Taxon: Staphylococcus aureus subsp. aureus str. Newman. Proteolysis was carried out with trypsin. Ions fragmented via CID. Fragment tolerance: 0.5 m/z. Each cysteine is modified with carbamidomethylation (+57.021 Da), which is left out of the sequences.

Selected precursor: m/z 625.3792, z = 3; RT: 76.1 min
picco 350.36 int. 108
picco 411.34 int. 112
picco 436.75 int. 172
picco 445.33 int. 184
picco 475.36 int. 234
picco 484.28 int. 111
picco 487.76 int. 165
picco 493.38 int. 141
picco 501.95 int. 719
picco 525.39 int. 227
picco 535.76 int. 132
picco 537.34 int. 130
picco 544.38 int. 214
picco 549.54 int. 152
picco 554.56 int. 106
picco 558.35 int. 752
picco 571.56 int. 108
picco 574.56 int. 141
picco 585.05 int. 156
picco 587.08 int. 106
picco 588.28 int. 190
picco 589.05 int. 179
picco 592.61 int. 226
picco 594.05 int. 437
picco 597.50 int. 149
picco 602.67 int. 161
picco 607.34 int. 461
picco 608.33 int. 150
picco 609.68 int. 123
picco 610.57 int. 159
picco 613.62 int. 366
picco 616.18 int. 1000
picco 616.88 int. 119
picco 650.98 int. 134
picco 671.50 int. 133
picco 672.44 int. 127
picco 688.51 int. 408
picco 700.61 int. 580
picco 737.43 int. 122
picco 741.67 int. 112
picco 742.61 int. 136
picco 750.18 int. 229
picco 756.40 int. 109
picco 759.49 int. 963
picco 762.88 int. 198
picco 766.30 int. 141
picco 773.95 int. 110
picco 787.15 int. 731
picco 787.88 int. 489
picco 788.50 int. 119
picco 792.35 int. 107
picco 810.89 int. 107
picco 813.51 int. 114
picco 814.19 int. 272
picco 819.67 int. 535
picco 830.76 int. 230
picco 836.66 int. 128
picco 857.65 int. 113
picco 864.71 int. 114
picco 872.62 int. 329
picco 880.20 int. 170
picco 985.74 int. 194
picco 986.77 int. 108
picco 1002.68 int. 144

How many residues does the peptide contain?
A total of 17 residues.

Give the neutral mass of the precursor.
The value is 1873.116 Da, the product of (m/z − 1.00728) and 3.

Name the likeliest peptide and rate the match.
#1 VHLKPSVQLIANVVQTK 0.99

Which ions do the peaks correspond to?
350.36 b3; 445.33 b8(2+); 475.36 y4; 501.95 b9(2+); 558.35 b10(2+); 574.56 y5; 594.05 b11(2+); 607.34 y11(2+); 671.50 y6-17; 688.51 y6; 700.61 b13(2+); 750.18 b14(2+); 759.49 y7; 814.19 b15(2+); 819.67 y15(2+); 864.71 b16(2+); 872.62 y8; 985.74 y9; 986.77 y9+i; 1002.68 b9

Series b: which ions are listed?
b3, b8, b9, b10, b11, b13, b14, b15 and b16.

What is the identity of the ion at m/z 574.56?
Peak m/z 574.56 -> y5: the last 5 residues (VVQTK), charge 1+.

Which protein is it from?
Alanine racemase (alr, A6QIR5), residues 239 to 255.

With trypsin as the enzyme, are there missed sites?
Zero.